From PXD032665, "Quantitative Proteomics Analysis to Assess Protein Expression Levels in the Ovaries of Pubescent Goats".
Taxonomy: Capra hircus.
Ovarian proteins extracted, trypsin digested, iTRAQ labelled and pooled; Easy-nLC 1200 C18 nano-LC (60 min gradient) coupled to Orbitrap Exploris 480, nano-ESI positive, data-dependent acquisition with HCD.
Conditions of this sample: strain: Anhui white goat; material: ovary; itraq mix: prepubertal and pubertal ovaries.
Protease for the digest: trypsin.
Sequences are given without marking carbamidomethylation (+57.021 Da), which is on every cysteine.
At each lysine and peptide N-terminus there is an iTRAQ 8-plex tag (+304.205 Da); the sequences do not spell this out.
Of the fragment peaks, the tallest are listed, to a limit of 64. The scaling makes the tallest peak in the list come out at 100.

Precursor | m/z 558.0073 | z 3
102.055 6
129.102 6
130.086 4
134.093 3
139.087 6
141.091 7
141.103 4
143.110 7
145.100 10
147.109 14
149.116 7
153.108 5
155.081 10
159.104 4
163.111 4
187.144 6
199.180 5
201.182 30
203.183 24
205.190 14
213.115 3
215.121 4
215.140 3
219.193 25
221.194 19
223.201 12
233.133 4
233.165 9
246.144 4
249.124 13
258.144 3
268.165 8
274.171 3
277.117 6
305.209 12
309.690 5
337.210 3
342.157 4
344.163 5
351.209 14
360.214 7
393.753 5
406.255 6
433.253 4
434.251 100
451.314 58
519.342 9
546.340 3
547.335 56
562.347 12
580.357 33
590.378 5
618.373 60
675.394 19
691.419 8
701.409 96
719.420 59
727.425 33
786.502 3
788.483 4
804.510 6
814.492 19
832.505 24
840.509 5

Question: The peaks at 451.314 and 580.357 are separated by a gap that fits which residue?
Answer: Peak-to-peak difference 129.043; matches glutamate (E), residue mass 129.043.

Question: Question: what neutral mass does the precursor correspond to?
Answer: The calculation (m/z − 1.00728) × 3 returns 1671.000 Da.

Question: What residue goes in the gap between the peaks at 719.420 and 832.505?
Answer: gap=113.085; residue=leucine or isoleucine (L/I); residue mass=113.084

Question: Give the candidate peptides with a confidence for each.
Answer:
  EIATLIFEK 0.99

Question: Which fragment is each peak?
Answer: y_1 (451.314); y_2 (580.357); y_3 (727.425); y_4 (840.509); b_1 (434.251); b_2 (547.335); b_3 (618.373); b_4 (719.420); b_5 (832.505); y_2-H2O (562.347); b_4-H2O (701.409); b_5-H2O (814.492); a_1 (406.255); a_2 (519.342); a_3 (590.378); a_5 (804.510); int. TL-CO (187.144); int. TL (215.140); int. FE-CO (249.124); int. FE (277.117); E immonium (102.055); whole tag (305.209)

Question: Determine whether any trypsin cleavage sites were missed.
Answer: No.